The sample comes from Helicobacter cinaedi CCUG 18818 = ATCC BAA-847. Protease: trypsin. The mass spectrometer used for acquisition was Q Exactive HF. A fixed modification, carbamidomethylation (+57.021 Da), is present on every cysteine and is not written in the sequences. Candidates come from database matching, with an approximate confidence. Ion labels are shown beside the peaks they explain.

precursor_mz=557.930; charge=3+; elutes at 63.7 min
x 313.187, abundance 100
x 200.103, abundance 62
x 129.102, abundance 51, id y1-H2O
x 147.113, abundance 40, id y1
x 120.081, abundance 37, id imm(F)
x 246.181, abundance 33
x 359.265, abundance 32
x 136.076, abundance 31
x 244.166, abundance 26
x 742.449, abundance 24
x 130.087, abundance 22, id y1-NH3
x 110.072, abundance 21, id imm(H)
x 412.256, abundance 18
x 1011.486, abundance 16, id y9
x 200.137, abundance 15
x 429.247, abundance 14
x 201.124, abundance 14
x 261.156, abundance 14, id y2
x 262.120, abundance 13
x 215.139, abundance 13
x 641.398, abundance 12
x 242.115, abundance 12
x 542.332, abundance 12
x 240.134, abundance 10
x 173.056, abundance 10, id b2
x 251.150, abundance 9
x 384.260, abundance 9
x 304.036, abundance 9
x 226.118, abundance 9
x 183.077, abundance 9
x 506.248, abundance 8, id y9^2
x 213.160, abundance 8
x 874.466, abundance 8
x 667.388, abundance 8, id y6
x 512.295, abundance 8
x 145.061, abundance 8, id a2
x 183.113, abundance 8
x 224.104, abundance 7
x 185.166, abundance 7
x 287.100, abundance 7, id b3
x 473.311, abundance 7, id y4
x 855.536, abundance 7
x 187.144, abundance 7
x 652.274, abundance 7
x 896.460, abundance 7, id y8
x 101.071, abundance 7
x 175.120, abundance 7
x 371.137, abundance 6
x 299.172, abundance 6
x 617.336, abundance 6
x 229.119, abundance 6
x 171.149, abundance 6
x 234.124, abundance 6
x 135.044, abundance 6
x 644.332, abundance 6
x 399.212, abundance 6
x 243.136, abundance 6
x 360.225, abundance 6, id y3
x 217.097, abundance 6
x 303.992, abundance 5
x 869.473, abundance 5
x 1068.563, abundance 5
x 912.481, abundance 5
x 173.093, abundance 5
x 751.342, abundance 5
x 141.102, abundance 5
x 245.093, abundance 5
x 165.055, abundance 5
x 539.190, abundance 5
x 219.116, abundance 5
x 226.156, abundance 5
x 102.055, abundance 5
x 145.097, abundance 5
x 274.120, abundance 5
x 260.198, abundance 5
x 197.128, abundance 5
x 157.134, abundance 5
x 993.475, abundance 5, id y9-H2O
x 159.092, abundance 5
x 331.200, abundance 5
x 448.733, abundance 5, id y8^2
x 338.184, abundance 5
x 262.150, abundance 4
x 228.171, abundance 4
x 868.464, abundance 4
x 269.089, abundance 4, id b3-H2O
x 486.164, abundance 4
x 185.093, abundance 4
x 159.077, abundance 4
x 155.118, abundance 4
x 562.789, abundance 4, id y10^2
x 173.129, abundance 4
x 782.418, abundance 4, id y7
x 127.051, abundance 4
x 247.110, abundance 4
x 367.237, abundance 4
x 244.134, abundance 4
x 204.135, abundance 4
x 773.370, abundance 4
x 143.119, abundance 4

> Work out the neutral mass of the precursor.
The value is 1670.768 Da, the product of (m/z − 1.00728) and 3.

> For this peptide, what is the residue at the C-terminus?
K = lysine.

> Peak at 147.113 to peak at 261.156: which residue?
Between the peaks lies a gap of 114.043, matching asparagine (N), for which the residue mass is 114.043.

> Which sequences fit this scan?
DGNFNIDNDGHLVNK [near certain, 99%]

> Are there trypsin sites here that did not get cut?
Missed sites: 0.

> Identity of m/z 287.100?
m/z 287.100 represents b3, namely the first 3 residues (DGN), charge 1+.

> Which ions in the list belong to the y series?
y1, y2, y3, y4, y6, y7, y8, y9 and y10.